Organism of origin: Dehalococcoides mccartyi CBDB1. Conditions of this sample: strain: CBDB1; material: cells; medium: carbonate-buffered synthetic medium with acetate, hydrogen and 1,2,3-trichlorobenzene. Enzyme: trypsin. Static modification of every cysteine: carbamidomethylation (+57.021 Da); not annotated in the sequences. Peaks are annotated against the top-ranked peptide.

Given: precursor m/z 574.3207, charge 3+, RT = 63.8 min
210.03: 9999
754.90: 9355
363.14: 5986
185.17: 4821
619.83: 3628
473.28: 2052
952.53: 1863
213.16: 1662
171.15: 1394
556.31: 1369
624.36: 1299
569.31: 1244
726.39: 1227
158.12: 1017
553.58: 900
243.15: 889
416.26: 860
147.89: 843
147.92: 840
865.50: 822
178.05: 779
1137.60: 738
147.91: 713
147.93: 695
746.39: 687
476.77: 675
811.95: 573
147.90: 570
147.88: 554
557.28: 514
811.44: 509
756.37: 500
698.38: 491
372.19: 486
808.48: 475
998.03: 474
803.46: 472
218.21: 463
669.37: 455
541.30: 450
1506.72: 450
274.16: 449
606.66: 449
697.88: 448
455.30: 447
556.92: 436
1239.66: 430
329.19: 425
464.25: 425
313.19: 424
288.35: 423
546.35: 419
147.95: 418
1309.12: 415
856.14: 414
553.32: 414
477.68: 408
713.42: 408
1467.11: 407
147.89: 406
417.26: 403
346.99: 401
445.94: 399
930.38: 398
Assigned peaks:
  416.26 y4
  553.32 y5
  624.36 y6
  808.48 y8
  865.50 y9
  952.53 y10
  476.77 y10 2+
  1137.60 y12
  569.31 y12 2+
  619.83 y13 2+
  669.37 y14 2+
  697.88 y15 2+
  726.39 y16 2+
  754.90 y17 2+
  811.44 y18 2+
  541.30 y18 3+
  213.16 b2
  746.39 y17-NH3 2+
  185.17 a2
  313.19 int(GAIA)
  698.38 y15 2+ iso1
  811.95 y18 2+ iso1
Proposed peptide: VLGGGVTGQSGAIAHGIAR - 99%
Modified residues: none
Share of listed intensity explained: 45%
Cleavages seen: 13 of 18
Protein match: Small ribosomal subunit protein uS9 (rpsI, Q3ZZP2)
Position in protein: 69-87